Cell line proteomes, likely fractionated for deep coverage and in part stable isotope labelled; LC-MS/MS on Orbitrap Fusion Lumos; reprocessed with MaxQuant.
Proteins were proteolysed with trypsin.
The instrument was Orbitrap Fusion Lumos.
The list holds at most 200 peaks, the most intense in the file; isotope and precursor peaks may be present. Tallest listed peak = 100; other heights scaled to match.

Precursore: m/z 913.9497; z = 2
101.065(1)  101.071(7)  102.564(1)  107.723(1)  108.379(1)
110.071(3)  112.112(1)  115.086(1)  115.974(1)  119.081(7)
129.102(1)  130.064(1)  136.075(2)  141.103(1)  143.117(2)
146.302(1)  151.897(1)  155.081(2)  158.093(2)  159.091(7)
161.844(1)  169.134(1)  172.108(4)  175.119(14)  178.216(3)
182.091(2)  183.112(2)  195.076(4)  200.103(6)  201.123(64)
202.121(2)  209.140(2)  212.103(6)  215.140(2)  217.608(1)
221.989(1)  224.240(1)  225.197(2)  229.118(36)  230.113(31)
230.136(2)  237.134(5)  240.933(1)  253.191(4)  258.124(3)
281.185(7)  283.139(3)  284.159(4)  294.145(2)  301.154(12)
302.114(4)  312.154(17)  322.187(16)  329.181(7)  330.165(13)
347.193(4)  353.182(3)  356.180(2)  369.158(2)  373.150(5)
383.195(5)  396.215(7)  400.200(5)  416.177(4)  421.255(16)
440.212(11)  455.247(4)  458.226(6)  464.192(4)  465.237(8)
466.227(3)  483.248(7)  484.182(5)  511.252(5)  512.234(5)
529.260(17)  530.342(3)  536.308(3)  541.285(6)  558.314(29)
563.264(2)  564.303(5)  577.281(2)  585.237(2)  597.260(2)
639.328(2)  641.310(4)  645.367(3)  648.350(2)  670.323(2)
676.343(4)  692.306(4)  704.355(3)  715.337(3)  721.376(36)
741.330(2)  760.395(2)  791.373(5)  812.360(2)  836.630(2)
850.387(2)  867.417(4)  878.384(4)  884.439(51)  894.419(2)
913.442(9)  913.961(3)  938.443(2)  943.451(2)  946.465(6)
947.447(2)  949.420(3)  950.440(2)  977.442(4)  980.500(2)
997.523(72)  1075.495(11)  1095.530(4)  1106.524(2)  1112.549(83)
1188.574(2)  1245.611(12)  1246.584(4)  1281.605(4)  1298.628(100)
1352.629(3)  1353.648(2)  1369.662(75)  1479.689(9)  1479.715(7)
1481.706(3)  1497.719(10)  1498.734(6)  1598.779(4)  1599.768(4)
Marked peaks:
175.119	y1 +R
322.187	y2 +F
421.255	y3 +V
558.314	y4 +H
721.376	y5 +Y
884.439	y6 +Y
997.523	y7 +L
1112.549	y8 +D
1298.628	y9 +W
1369.662	y10 +A
1497.719	y11 +Q
1598.779	y12 +T
229.118	b2 +DL
330.165	b3 +T
458.226	b4 +Q
529.260	b5 +A
715.337	b6 +W
943.451	b8 +DL
158.093	y1-17
541.285	y4-17
704.355	y5-17
867.417	y6-17
980.500	y7-17
1095.530	y8-17
1281.605	y9-17
641.310	y9-17^2
1352.629	y10-17
1479.715	y11-18
791.373	y12-17^2
312.154	b3-18
440.212	b4-18
511.252	b5-18
512.234	b5-17
812.360	b7-18
201.123	a2
172.108	internal QA-28
200.103	internal QA
209.140	internal HV-28
212.103	internal TQ-18
215.140	internal LT
230.113	internal TQ
237.134	internal HV
258.124	internal AW
302.114	internal WD
373.150	internal AWD
464.192	internal YYH
563.264	internal YYHV
101.071	imm Q
110.071	imm H
136.075	imm Y
159.091	imm W
1498.734	y11 13C
1599.768	y12 13C
Candidate: DLTQAWDLYYHVFR
Match confidence: very high
Calculated monoisotopic mass: 1825.8788 Da; Precursor mass error: +3.3 ppm; Measured neutral mass: 1825.885 Da; Order taken from the database: D1-L2